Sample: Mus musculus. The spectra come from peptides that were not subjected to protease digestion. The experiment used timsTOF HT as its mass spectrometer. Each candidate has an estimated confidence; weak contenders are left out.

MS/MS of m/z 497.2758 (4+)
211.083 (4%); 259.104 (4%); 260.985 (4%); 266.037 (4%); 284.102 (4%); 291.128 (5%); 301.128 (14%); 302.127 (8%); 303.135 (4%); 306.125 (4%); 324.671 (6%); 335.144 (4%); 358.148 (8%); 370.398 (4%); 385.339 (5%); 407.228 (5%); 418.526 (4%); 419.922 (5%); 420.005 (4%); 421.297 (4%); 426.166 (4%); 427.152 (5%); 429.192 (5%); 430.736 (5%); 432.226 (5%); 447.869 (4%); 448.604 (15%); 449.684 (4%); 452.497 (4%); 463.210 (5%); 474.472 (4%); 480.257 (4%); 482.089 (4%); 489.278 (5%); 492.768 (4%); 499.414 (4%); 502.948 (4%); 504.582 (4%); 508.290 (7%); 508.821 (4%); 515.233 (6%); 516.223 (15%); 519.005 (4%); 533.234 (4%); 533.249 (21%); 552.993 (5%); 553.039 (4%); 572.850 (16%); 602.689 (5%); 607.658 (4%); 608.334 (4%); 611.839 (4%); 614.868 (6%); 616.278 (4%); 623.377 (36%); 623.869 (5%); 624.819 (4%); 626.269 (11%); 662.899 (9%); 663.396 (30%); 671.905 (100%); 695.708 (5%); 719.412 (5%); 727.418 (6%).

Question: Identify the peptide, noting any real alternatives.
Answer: YHGASQPTQTKRRLMLV - confident

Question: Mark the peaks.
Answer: y8^2 (508.821), y9^2 (572.850), y10^2 (623.377), y11^2 (671.905), y16^3 (608.334), b2 (301.128), b3 (358.148), b4 (429.192), b5 (516.223), y10-17^2 (614.868), y11-18^2 (662.899), y11-17^2 (663.396), y12-17^2 (727.418), b6-18 (626.269), p-18^4 (492.768)

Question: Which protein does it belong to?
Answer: Calcium uptake protein 1, mitochondrial (Micu1, Q8VCX5), residues 20 to 36.